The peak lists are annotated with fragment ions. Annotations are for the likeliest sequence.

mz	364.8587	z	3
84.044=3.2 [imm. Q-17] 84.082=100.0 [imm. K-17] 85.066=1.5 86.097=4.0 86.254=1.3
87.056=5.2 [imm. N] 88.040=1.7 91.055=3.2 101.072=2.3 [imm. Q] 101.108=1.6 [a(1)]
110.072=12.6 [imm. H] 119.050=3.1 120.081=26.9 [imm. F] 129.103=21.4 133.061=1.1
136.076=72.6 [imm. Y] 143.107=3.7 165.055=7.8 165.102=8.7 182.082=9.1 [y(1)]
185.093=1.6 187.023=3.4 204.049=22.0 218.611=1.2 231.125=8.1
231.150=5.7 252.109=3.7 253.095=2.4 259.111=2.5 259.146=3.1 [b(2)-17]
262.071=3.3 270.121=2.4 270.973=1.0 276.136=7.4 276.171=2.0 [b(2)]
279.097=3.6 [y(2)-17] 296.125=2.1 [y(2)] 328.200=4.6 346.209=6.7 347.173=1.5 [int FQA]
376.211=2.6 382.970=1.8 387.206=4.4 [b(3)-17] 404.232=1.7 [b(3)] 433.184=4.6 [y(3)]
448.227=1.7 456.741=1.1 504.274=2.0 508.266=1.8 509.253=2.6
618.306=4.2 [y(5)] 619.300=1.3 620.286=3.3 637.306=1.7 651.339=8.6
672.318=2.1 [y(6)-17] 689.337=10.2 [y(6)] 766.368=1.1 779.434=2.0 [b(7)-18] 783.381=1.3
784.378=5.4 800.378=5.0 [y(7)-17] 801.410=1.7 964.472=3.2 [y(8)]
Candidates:
1. KFQAGKHNY (confidence 0.99)
PTMs: none | Calculated mass: 1091.5512 Da | Intensity explained: 62% | Protein: Protein mono-ADP-ribosyltransferase PARP12 (PARP12, Q9H0J9) | Residues: 428-436 | Taxon: Homo sapiens

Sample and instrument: This one is from Homo sapiens. Conditions of this sample: extract: MHC class I immunoprecipitated peptides. Measurement was carried out with no protease digestion. Instrument for these spectra: orbitrap.